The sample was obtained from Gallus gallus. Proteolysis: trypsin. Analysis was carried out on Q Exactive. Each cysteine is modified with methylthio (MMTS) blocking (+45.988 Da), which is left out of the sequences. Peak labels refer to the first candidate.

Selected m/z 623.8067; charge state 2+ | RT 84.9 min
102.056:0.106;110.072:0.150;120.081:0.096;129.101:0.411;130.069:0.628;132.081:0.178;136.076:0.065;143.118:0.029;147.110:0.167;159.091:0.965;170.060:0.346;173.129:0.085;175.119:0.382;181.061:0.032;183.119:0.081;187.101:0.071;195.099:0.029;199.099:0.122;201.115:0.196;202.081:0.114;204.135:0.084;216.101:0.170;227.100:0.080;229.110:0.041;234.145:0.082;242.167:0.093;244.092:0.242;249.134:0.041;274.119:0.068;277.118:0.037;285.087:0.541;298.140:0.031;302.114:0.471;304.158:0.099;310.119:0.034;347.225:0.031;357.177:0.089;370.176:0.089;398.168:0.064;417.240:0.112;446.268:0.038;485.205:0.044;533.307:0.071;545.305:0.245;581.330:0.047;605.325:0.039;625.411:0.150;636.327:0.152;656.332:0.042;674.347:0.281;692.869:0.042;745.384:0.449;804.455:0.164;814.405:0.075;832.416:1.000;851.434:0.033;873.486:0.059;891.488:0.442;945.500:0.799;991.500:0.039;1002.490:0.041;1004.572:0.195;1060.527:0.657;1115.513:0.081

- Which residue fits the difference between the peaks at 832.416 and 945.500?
  The gap is 113.084, which matches leucine or isoleucine (L/I), residue mass 113.084.

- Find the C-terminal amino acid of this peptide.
  Arginine (R)

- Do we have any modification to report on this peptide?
  None.

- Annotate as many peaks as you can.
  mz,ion
175.12,y1
304.16,y2
545.31,y4
674.35,y5
745.38,y6
832.42,y7
945.50,y8
1060.53,y9
302.11,b2
656.33,y5-18
814.41,y7-18
274.12,a2
102.06,E immonium
159.09,W immonium

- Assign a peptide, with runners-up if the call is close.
  WDLSAEQIER, probability 99%

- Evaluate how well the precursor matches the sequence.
  The expected m/z is 623.8068, making the error -0.1 ppm.

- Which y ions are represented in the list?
  y1, y2, y4, y5, y6, y7, y8 and y9.